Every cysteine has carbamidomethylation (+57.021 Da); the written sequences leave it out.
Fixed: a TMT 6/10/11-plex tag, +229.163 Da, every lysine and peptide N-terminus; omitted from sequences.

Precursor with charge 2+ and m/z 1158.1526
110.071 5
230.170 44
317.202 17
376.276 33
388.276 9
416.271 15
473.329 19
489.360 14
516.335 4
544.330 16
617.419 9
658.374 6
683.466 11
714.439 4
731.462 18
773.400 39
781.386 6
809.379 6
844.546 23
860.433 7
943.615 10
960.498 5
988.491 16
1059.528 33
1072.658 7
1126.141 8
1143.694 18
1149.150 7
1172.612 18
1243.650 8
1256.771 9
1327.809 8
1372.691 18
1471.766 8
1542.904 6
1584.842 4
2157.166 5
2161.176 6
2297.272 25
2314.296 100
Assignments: 230.170 -> cleaved tag; 317.202 -> b1; 376.276 -> y1; 388.276 -> a2; 416.271 -> b2; 489.360 -> y2; 516.335 -> a3; 544.330 -> b3; 617.419 -> y3; 658.374 -> b4; 714.439 -> y4-17; 731.462 -> y4; 773.400 -> b5; 844.546 -> y5; 860.433 -> b6; 943.615 -> y6; 960.498 -> a7; 988.491 -> b7; 1059.528 -> b8; 1072.658 -> y7; 1143.694 -> y8; 1149.150 -> p-18^2; 1172.612 -> b9; 1243.650 -> b10; 1256.771 -> y9; 1327.809 -> y10; 1372.691 -> b11; 1471.766 -> b12; 1542.904 -> y12; 1584.842 -> b13
Assignment: SVQNDSQAIAEVLNQLK
Estimated probability: 0.99
Molecular formula: C94[13C]8H173N25[15N]2O33
Calculated mass: 2314.2898 Da
Mass error: +0.4 ppm
Share of listed intensity explained: 69%
Bonds covered: 16 of 16
Source protein: Desmoplakin (DSP, P15924)
Protein positions: 711-727
Protein's organism: Homo sapiens
Measured neutral mass: 2314.291 Da

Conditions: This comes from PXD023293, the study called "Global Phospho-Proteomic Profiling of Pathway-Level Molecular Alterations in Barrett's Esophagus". The material is from Homo sapiens. Conditions of this sample: material: esophageal biopsy; multiplexed: Barrett's esophagus, paired adjacent normal and non-Barrett's control biopsies. Proteins were cut into peptides with trypsin. MS used: Q Exactive HF-X. Charge deconvolution was applied to those fragments whose charge was readable.